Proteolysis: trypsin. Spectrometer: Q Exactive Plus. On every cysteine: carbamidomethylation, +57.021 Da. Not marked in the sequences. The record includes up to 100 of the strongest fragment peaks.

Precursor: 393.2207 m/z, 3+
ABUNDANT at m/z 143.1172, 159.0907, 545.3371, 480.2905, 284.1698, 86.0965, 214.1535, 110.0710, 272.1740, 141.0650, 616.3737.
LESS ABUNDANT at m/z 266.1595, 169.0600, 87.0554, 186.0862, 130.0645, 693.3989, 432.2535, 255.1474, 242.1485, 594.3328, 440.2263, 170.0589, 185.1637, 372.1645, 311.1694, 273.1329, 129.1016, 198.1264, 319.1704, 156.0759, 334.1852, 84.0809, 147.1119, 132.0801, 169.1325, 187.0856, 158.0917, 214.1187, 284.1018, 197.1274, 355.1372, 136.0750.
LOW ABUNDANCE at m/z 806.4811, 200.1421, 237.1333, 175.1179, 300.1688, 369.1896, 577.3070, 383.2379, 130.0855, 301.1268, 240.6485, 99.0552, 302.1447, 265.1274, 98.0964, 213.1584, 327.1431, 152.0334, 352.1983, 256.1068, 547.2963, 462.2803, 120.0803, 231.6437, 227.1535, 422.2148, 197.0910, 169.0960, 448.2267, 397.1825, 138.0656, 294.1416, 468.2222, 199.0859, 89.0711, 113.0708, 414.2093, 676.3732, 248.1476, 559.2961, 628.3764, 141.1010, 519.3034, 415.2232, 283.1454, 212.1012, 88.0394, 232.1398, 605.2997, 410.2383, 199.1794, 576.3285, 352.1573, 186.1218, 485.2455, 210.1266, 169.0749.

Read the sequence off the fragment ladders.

The precursor has m/z 393.2207 and charge 3+, which gives a neutral mass of 1176.640 Da.

y series (read from the C-terminus; start 19.018, water plus a proton):
y1 147.1119: +128.0941 = K
y2 284.1698: +137.0579 = H
y3 383.2379: +99.0681 = V
y4 480.2905: +97.0526 = P
y5 594.3328: +114.0423 = N
y6 693.3989: +99.0661 = V
y7 806.4811: +113.0822 = L/I
Whole peptide (MH+) minus the last y ion: 371.17 = a stretch of undetermined residues

Series: b; read from: N-terminus; start: a proton (1.007):
b2 186.0862: +185.0789 = a gap (could be A + N, or G + Q, in either order)
b3 372.1645: +186.0783 = W
b4 485.2455: +113.0810 = L/I

Partial sequence: [185.0789 Da]WLVNPVHK. Mass does not tell L from I, so L stands for either.

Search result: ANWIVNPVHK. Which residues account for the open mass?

AN accounts for the 185.0789 gap (calc. 185.080).
The peptide's calculated mass is 1176.640 Da.

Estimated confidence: confident, 99%
Fragment matches: 159.0907 immonium W, 480.2905 y(4)+, 284.1698 y(2)+, 86.0965 immonium L/I, 110.0710 immonium H, 266.1595 y(2)-H2O+, 169.0600 b(2)-NH3+, 87.0554 immonium N, 186.0862 b(2)+, 693.3989 y(6)+, 594.3328 y(5)+, 372.1645 b(3)+, 311.1694 int(VNP), 129.1016 y(1)-H2O+, 334.1852 int(PVH), 84.0809 immonium K-NH3, 147.1119 y(1)+, 158.0917 a(2)+, 355.1372 b(3)-NH3+, 806.4811 y(7)+, 577.3070 y(5)-NH3+, 383.2379 y(3)+, 130.0855 y(1)-NH3+, 240.6485 y(4)++, 462.2803 y(4)-H2O+, 448.2267 int(NPVH), 468.2222 b(4)-NH3+, 414.2093 int(NWI), 676.3732 y(6)-NH3+, 410.2383 int(VNPV), 485.2455 b(4)+
Looks chimeric with: GLAILSGR (2+, m/z 393.74): 175.1179 y(1)+, 232.1398 y(2)+, 242.1485 b(3)+, 319.1704 y(3)+, 432.2535 y(4)+, 545.3371 y(5)+, 616.3737 y(6)+